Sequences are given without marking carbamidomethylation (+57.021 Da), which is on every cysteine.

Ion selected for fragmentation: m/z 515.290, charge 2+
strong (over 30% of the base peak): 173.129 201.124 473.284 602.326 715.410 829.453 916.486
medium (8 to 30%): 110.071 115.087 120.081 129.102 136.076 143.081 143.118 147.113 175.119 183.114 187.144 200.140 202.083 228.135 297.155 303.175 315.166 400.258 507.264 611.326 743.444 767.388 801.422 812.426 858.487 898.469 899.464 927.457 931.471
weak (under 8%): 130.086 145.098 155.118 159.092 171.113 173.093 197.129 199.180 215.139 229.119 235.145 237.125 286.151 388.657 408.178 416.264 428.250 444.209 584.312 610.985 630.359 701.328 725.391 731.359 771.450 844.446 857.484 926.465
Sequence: LSNLEGLGAR
Assignment confidence: 99%
Modifications: none
Theoretical neutral mass: 1028.5615 Da
Backbone bonds with an ion: 8 of 9
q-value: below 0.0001
What each peak is:
y6 602.326
y5 473.284
y8 829.453
y9 916.486
y7 715.410
a2 173.129
b2 201.124
b3 315.166
y1 175.119
int. GL-CO 143.118
int. NL-CO 200.140
y3 303.175
y9-NH3 899.464
b3-H2O 297.155
int. NL 228.135
int. SN 202.083
y8-NH3 812.426
a4 400.258
b2-H2O 183.114
b8-NH3 767.388
y9-H2O 898.469
int. GL 171.113
b4 428.250
y6-H2O 584.312
y4 416.264
int. SNLE 444.209
y3-NH3 286.151

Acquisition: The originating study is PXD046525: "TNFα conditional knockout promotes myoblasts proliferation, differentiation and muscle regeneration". The sample material stems from Mus musculus. The sample: material: primary myoblasts; genotype: floxed control (Tnf flox); time: 2 days differentiation; extract: nuclear protein fraction. Enzyme used for proteolysis: trypsin. Tandem mass spectra were obtained on Orbitrap Exploris 480 by means of HCD fragmentation.